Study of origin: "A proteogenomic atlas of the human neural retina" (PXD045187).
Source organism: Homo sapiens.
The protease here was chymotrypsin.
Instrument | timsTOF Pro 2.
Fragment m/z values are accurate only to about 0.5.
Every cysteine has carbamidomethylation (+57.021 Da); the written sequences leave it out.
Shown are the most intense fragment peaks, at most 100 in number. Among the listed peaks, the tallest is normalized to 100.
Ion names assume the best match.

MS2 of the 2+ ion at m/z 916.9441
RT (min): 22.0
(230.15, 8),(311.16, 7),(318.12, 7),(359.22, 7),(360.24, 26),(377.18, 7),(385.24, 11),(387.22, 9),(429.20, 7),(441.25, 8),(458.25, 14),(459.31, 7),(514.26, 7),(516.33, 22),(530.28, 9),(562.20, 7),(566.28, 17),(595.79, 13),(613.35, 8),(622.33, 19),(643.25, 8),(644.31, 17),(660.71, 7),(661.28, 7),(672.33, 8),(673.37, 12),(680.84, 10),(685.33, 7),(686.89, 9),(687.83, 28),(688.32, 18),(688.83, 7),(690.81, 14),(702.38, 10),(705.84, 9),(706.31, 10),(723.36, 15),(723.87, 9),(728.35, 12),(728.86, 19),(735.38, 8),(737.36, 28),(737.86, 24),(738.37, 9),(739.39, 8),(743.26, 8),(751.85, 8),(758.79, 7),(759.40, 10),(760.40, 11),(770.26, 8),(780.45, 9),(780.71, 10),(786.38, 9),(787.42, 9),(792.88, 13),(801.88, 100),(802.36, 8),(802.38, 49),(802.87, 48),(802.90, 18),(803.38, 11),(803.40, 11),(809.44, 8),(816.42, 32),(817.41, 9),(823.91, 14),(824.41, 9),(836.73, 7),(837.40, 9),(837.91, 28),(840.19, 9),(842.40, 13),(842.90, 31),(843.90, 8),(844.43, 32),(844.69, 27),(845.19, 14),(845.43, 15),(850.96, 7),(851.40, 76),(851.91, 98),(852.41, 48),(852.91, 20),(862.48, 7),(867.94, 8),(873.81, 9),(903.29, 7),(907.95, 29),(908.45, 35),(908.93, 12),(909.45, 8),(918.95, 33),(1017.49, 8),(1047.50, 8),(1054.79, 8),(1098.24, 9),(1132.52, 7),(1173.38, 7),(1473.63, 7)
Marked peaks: y3 (360.24), y5 (516.33), y7 (702.38), y8 (759.40), y9 (816.42), y15++ (723.87), y17++ (823.91), b4 (387.22), b5 (458.25), b7 (673.37), b10 (1017.49), b16 (1473.63), b17++ (801.88), b18++ (851.40), y7-NH3 (685.33), b8-NH3 (770.26), a3 (230.15), a4 (359.22), y4-H2O or b5-NH3 (441.25), precursor-H2O++ (907.95), y9 iso1 (817.41)
Candidate peptides:
1. SVAEASKNETGGGEGVEVL (0.99)
Molecular formula: C75H125N21O32 | Theoretical neutral mass: 1831.8800 Da | Explained intensity: 27% | Neutral mass: 1831.874 Da